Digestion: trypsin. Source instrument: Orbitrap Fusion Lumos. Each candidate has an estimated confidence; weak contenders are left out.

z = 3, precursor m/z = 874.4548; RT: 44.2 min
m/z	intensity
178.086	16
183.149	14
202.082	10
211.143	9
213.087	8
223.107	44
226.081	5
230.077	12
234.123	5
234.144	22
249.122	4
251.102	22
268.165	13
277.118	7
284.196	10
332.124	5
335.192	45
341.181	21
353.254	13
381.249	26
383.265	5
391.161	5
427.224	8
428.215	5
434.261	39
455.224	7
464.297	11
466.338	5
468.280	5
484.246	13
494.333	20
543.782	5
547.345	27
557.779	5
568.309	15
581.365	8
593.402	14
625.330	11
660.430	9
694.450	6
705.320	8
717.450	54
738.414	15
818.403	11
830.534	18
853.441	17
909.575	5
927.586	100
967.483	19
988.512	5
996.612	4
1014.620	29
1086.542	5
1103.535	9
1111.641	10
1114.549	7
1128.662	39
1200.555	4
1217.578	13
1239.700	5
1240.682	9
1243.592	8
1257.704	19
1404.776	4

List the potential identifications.
* YSPDKNLGLDNFENSPLGLIVTSK (99%)

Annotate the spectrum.
183.149: int(PL-CO)
202.082: int(NS)
211.143: int(PL)
213.087: int(PD)
223.107: a2
230.077: int(DN)
234.144: y2
249.122: int(FE-CO)
251.102: b2
268.165: int(PLG)
277.118: int(FE)
284.196: int(LGL)
335.192: y3
341.181: int(PDK)
381.249: int(PLGL)
383.265: int(GLIV)
391.161: int(NFE)
428.215: int(SPDK)
434.261: y4
455.224: int(PDKN)
464.297: y9²⁺
494.333: int(PLGLI)
547.345: y5
568.309: int(PDKNL)
593.402: int(PLGLIV)
625.330: int(PDKNLG)
660.430: y6
705.320: b6
717.450: y7
818.403: b7
830.534: y8
909.575: y9-H2O
927.586: y9
988.512: b9
996.612: y10-H2O
1014.620: y10
1103.535: b10
1111.641: y11-NH3
1128.662: y11
1200.555: b11-NH3
1217.578: b11
1239.700: y12-H2O
1240.682: y12-NH3
1257.704: y12
1404.776: y13

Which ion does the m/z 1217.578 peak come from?
m/z 1217.578 is due to b11, that is, the first 11 residues (YSPDKNLGLDN), charge 1+.